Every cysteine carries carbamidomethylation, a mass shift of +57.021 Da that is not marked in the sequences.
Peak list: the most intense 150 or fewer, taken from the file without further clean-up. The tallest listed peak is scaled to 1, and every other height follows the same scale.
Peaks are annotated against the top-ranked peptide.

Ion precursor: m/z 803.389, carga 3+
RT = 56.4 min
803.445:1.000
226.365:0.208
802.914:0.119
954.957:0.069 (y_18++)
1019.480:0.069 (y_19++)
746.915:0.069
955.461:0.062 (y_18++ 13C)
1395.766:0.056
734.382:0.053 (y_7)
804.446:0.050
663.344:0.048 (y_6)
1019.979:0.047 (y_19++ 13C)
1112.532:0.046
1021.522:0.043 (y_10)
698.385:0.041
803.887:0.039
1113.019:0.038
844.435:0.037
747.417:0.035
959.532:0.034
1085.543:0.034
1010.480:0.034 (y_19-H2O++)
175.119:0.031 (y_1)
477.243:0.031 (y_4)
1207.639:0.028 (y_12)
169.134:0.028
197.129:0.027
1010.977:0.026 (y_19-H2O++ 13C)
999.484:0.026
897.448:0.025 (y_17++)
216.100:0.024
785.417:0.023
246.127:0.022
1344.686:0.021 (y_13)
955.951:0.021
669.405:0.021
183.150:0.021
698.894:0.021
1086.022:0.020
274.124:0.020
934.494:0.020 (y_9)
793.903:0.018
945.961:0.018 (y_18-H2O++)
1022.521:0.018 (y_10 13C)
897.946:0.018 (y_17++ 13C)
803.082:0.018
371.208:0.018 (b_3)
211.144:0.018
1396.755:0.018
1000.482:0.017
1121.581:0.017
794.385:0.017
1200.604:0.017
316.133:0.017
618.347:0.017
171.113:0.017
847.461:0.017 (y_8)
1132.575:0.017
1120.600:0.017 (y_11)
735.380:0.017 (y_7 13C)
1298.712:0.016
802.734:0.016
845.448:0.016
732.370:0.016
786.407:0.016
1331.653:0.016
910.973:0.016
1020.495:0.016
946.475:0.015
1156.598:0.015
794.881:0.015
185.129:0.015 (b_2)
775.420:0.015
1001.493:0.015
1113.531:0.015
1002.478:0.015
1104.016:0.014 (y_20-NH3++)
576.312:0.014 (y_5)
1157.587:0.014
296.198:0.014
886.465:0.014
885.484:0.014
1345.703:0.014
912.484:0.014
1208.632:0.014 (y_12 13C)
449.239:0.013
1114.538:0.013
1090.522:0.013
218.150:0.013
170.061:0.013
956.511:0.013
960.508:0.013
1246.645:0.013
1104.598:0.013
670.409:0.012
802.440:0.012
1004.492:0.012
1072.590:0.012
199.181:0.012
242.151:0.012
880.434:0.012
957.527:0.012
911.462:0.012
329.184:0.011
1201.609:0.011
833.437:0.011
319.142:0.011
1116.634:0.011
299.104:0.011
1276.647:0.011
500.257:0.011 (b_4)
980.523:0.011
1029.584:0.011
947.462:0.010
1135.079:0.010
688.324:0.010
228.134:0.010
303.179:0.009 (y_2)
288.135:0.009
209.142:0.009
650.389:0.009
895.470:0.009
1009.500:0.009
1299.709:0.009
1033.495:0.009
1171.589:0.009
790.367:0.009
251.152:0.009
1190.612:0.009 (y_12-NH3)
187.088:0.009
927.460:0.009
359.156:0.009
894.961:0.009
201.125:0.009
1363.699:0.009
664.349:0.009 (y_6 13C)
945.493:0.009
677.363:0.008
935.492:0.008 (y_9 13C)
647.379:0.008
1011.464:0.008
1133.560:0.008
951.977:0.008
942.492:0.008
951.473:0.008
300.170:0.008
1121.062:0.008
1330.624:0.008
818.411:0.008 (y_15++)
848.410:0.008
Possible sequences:
1. ALWEN[Deamidated]GTYQHSVSSLASVSSQR - 98%
Mods: deamidation on N5
Intensity explained: 21%
Bond coverage: 17 of 21
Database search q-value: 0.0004
Protein: Protein FAM83B (FAM83B, Q5T0W9)
Location: 299-320
Organism: Homo sapiens
Precursor neutral mass: 2407.145 Da
Residues the ladder does not order: A1-L2, G6-T7, Y8-Q9

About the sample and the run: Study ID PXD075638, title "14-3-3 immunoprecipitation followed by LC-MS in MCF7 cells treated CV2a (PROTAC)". Taxon: Homo sapiens. The peptides result from digestion with trypsin. The peptide ions were fragmented by HCD; the mass spectrometer was Orbitrap Exploris 480.